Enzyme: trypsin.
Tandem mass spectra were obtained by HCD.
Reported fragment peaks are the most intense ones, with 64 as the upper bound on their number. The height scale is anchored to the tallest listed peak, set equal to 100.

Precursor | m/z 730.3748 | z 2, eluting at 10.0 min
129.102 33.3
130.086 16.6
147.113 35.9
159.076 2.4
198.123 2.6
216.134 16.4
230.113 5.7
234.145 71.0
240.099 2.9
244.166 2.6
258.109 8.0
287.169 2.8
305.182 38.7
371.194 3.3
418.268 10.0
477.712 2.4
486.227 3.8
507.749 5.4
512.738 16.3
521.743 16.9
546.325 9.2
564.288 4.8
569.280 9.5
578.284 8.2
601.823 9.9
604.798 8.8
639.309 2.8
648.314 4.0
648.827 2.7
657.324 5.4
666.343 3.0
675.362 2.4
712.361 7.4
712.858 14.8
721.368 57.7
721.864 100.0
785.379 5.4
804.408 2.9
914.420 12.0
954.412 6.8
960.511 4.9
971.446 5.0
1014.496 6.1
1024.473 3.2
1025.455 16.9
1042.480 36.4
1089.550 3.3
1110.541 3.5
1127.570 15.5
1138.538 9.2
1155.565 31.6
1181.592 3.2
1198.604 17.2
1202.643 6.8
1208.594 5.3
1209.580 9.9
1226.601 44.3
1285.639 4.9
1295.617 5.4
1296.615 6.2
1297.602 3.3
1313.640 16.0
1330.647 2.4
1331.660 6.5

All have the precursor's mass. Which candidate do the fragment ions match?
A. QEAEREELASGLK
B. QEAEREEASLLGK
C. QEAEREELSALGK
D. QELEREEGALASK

Result: D, QELEREEGALASK. Matches (b and y ions) = 8 for A, 8 for B, 8 for C and 25 for D.

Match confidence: 99%
Peak labels: 147.113 y1; 234.145 y2; 305.182 y3; 418.268 y4; 546.325 y6; 675.362 y7; 804.408 y8; 960.511 y9; 1089.550 y10; 1202.643 y11; 601.823 y11(2+); 666.343 y12(2+); 258.109 b2; 371.194 b3; 785.379 b6; 914.420 b7; 971.446 b8; 486.227 b8(2+); 1042.480 b9; 521.743 b9(2+); 1155.565 b10; 578.284 b10(2+); 1226.601 b11; 1313.640 b12; 657.324 b12(2+); 129.102 y1-H2O; 130.086 y1-NH3; 216.134 y2-H2O; 287.169 y3-H2O; 240.099 b2-H2O; 639.309 b5-NH3; 954.412 b8-NH3; 477.712 b8-NH3(2+); 1024.473 b9-H2O; 1025.455 b9-NH3; 512.738 b9-H2O(2+); 1138.538 b10-NH3; 569.280 b10-H2O(2+); 1208.594 b11-H2O; 1209.580 b11-NH3; 604.798 b11-H2O(2+); 1295.617 b12-H2O; 1296.615 b12-NH3; 648.314 b12-H2O(2+); 230.113 a2; 1127.570 a10; 1198.604 a11; 1285.639 a12; 721.368 p-H2O(2+); 721.864 p-NH3(2+); 159.076 AS internal